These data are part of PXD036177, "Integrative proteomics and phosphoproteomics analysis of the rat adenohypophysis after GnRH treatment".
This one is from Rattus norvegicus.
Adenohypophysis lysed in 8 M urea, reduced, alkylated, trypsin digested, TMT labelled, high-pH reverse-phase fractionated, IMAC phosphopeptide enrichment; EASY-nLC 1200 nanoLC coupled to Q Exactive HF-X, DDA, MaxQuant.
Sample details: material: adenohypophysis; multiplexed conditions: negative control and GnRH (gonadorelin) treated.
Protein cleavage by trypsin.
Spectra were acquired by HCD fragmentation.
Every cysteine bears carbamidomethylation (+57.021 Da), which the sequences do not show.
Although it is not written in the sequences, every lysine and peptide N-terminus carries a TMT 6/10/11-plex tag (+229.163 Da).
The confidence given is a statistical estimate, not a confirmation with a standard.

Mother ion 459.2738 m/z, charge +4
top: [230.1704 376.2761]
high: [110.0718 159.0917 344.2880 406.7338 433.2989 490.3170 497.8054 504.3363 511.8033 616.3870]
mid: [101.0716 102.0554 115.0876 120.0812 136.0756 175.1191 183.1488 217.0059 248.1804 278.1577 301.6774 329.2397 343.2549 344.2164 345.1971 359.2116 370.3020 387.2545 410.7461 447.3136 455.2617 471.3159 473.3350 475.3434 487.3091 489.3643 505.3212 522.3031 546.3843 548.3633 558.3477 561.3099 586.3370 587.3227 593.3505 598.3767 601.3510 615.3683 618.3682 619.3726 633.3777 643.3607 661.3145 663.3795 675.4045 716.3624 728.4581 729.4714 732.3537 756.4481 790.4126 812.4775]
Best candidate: GFAGLHPIPPQGGK (prob. 99%)
Modified residues: only the fixed ones
Share of listed intensity explained: 41%
Precursor neutral mass: 1833.066 Da
Order not fixed by the main ion series: G1-L5
Peak annotations:
376.2761: y1
433.2989: y2
490.3170: y3
618.3682: y4
675.4045: b5
406.7338: b6 2+
455.2617: b7 2+
511.8033: b8 2+
601.3510: y4-NH3
101.0716: immonium Q
110.0718: immonium H
120.0812: immonium F
230.1704: whole tag